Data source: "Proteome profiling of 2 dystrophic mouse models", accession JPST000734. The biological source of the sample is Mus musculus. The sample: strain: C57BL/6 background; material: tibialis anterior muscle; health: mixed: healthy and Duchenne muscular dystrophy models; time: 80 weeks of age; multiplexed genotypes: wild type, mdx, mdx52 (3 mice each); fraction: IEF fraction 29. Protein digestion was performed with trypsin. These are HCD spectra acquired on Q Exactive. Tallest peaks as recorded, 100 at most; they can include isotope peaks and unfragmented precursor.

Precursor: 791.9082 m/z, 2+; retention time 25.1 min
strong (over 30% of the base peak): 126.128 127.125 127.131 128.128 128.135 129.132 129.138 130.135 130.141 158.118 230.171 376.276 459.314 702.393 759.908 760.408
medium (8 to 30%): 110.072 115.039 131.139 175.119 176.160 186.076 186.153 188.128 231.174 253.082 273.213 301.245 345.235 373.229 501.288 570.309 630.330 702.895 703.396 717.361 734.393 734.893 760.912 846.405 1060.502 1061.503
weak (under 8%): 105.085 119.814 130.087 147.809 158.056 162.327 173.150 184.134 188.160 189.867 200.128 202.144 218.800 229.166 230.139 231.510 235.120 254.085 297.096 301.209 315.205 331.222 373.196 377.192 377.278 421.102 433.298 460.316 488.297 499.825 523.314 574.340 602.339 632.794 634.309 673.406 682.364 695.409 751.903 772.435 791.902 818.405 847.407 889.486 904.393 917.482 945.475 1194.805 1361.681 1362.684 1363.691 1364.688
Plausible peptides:
1) [TMT6plex]-E[Methyl]QESEVDM[Oxidation]K[TMT6plex]: fairly high
Modifications: a TMT 6/10/11-plex tag on the N-terminus, methylation on E1, oxidation on M8 and a TMT 6/10/11-plex tag on K9
Formula: C60[13C]8H113N13[15N]2O25S
Calculated monoisotopic mass: 1581.7962 Da
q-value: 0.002
Species: Mus musculus
Observed mass: 1581.802 Da
Peak identities: 376.28 -> y1, 523.31 -> y2, 373.23 -> b1, 501.29 -> b2, 630.33 -> b3, 717.36 -> b4, 846.41 -> b5, 945.48 -> b6, 1060.50 -> b7, 459.31 -> y2-CH4SO, 574.34 -> y3-CH4SO, 673.41 -> y4-CH4SO, 889.49 -> y6-CH4SO, 345.24 -> a1, 602.34 -> a3, 818.41 -> a5, 917.48 -> a6, 759.91 -> precursor-CH4SO^2, 791.90 -> precursor^2, 230.17 -> tag ion, 126.13 -> tag reporter, 127.13 -> tag reporter, 127.13 -> tag reporter, 128.13 -> tag reporter, 128.14 -> tag reporter, 129.13 -> tag reporter, 129.14 -> tag reporter, 130.14 -> tag reporter, 130.14 -> tag reporter, 131.14 -> tag reporter, 231.17 -> tag ion 13C, 377.28 -> y1 13C, 460.32 -> y2-CH4SO 13C, 760.41 -> precursor-CH4SO^2 13C, 760.91 -> precursor-CH4SO^2 13C2, 847.41 -> b5 13C, 1061.50 -> b7 13C